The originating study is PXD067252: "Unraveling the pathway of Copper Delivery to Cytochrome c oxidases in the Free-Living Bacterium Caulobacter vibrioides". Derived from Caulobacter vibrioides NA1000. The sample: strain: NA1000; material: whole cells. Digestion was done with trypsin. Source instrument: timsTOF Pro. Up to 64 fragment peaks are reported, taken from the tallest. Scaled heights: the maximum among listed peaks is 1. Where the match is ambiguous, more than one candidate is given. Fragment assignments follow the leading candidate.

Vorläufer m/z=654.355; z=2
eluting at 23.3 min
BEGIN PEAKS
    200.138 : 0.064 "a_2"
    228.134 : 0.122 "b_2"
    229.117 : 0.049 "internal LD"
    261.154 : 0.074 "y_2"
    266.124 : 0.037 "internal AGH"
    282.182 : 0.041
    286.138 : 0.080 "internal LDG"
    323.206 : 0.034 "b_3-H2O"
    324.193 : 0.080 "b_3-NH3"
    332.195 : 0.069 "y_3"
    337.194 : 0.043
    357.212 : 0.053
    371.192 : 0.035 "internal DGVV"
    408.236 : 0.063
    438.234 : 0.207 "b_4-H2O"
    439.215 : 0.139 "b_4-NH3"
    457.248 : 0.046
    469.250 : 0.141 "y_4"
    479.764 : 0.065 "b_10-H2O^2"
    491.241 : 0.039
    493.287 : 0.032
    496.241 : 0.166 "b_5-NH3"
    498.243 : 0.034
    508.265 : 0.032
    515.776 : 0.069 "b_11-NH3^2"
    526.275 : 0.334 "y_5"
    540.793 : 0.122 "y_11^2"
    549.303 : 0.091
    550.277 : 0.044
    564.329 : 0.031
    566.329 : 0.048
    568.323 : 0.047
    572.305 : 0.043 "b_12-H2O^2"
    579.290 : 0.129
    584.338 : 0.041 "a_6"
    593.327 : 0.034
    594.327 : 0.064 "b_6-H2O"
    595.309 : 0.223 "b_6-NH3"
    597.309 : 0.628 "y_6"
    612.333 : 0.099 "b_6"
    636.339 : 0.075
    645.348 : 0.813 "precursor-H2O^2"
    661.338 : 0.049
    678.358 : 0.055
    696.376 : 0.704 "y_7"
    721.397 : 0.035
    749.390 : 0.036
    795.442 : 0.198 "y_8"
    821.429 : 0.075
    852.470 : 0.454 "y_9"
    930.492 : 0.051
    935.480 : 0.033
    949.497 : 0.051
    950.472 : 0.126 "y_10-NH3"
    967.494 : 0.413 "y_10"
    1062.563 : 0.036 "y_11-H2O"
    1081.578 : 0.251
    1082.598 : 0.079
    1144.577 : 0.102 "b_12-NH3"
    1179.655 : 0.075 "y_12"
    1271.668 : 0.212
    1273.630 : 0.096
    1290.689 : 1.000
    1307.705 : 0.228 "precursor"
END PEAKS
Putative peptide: QVLDGVVAGHANK
P(correct): 99%
Other candidates: nothing close
Elemental formula: C56H94N18O18
Calculated monoisotopic mass: 1306.6993 Da
Share of listed intensity explained: 68%
Cleavages seen: 11 of 12
Species: Caulobacter vibrioides
Order not fixed by the main ion series: N12-K13